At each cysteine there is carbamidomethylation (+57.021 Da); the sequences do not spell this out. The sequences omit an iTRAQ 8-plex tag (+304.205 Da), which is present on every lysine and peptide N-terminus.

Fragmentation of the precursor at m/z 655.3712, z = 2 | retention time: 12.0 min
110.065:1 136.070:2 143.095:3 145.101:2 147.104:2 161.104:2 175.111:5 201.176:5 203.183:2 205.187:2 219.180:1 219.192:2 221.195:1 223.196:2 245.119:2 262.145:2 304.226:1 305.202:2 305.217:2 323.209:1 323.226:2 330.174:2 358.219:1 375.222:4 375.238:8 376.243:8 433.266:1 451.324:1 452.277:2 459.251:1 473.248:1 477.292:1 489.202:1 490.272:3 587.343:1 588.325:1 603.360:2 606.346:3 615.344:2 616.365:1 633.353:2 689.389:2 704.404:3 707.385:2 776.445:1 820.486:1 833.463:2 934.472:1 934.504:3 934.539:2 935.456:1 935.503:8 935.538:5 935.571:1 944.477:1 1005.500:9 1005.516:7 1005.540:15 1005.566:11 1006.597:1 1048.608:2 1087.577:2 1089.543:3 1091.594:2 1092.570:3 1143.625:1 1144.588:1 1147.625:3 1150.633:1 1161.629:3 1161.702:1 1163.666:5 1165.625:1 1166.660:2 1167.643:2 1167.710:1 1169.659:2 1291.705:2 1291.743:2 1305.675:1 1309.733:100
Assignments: 375.238 = y3+ +LSR; 704.404 = y6+ +TID; 934.472 = y8+ +TQ(deam); 376.243 = b1+ +A; 477.292 = b2+ +T; 606.346 = b3+ +Q(deam); 707.385 = b4+ +T; 820.486 = b5+ +I; 935.503 = b6+ +D; 588.325 = b3-H2O+; 689.389 = b4-H2O+; 1309.733 = p+
Proposed peptide: ATQ(deam)TIDLSR
Confidence: low

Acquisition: The sample derives from Arachis hypogaea. Sample conditions: run type: fraction series; material: shell; extract: high-pH reversed-phase peptide fraction; itraq channels: mixed treatment conditions. Digestion protease: trypsin. The measurements were made on TripleTOF 5600.